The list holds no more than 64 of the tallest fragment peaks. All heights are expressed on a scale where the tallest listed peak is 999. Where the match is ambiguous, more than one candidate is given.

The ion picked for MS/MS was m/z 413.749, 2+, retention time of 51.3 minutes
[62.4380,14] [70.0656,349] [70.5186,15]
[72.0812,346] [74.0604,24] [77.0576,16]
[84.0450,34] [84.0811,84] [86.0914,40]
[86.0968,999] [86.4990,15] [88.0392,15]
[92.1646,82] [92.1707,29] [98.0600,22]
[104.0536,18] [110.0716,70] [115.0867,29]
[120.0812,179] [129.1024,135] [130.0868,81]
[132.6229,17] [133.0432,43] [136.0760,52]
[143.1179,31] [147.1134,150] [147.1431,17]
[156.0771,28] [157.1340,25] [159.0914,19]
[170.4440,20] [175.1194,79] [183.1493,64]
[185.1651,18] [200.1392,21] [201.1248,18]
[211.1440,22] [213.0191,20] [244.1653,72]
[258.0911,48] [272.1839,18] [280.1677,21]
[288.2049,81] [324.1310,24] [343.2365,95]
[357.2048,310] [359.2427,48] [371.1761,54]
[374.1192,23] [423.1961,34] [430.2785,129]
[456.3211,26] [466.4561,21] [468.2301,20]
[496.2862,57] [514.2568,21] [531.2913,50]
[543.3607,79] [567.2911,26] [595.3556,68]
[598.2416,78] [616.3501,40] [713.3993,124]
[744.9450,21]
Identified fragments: 147.11 [y1 +K], 343.24 [y3 +PV], 456.32 [y4 +L], 616.35 [y5 +C(cam)], 713.40 [y6 +P], 357.20 [y6(2+)], 211.14 [b2 +LP], 371.18 [b3 +C(cam)], 129.10 [y1-H2O], 130.09 [y1-NH3], 183.15 [a2], 258.09 [int PC(cam)], 468.23 [int PC(cam)LP], 70.07 [imm. P], 72.08 [imm. V], 84.08 [imm. K-NH3], 86.10 [imm. L/I], 133.04 [imm. C(cam)]
Proposed sequence: LPC(cam)LPVK
Assignment confidence: 0.98
Calculated mass: 825.4782 Da | Explained intensity: 62% | Taxon: Mus musculus | Order not fixed by the main ion series: P5-V6
Apparently also in the isolation window: HMNSAGVLAALR (3+, m/z 413.89): 175.12 [y1], 288.20 [y2], 359.24 [y3], 430.28 [y4], 543.36 [y5], 598.24 [b6]

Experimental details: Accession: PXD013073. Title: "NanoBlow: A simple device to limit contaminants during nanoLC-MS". Sample source (organism): Mus musculus. Whole mouse brain lysed in SDC, reduced/alkylated, trypsin digested, HLB-SPE cleanup; Easy-nLC 1000 with 7 cm C18-AQ column, 12 or 120 min gradients, Q Exactive positive mode, top-15 DDA HCD. The sample: material: brain tryptic digest; dose: 100 ng peptide injected. Digestion enzyme: trypsin. Measured on Q Exactive (HCD).